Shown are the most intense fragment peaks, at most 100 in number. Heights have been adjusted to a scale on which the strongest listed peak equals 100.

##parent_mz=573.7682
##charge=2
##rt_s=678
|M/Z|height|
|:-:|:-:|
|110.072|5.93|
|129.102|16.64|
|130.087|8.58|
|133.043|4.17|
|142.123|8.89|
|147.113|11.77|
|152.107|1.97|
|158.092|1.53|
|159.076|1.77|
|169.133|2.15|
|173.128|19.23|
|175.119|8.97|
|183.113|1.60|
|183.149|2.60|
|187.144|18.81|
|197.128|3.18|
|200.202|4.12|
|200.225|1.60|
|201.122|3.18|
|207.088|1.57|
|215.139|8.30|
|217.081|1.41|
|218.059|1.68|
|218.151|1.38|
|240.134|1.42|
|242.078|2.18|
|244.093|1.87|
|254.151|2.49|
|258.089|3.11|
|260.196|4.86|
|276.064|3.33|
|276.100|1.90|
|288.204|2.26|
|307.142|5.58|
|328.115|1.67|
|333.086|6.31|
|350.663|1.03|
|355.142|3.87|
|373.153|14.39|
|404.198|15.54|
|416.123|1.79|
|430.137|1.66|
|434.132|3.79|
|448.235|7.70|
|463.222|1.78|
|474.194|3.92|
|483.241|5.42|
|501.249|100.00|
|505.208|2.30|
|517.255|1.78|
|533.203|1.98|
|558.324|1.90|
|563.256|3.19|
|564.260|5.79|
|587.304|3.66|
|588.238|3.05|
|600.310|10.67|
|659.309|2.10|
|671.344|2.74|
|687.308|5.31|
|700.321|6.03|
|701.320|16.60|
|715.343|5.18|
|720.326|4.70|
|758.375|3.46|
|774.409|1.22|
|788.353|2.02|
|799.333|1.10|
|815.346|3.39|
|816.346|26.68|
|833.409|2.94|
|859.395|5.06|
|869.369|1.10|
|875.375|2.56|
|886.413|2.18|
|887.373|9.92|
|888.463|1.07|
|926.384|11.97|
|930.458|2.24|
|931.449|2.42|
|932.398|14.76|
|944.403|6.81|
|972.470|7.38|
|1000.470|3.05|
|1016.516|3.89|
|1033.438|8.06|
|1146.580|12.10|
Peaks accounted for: 129.10 y1-H2O | 130.09 y1-NH3 | 133.04 Imm-C(cam) | 147.11 y1 | 187.14 a2 | 197.13 b2-H2O | 215.14 b2 | 254.15 b3-H2O | 307.14 y2 | 333.09 int(GC(cam)D) | 355.14 int(PPC(cam)) | 404.20 y3 | 434.13 int(TGC(cam)D) | 483.24 y4-H2O | 501.25 y4 | 715.34 y6 | 875.38 y7 | 932.40 y8 | 1033.44 y9
Best match: ITGC(cam)DVPPC(cam)K
Match confidence: secure
Mods: carbamidomethylation on C4 and carbamidomethylation on C9
Molecular formula: C47H79N13O16S2
Error: +0.8 ppm
Matched intensity: 44%
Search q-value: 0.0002
Organism: Apis mellifera
Measured neutral mass: 1145.522 Da
Residues whose order the peaks leave open: D5-V6
Probably mixed in: SLQDHDC(cam)IR [z=2] - 175.12 y1 | 201.12 b2 | 288.20 y2 | 448.24 y3 | 563.26 y4 | 700.32 y5 | 815.35 y6

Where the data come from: Organism(s): Apis mellifera. The digest was prepared with trypsin. The instrument was Q Exactive.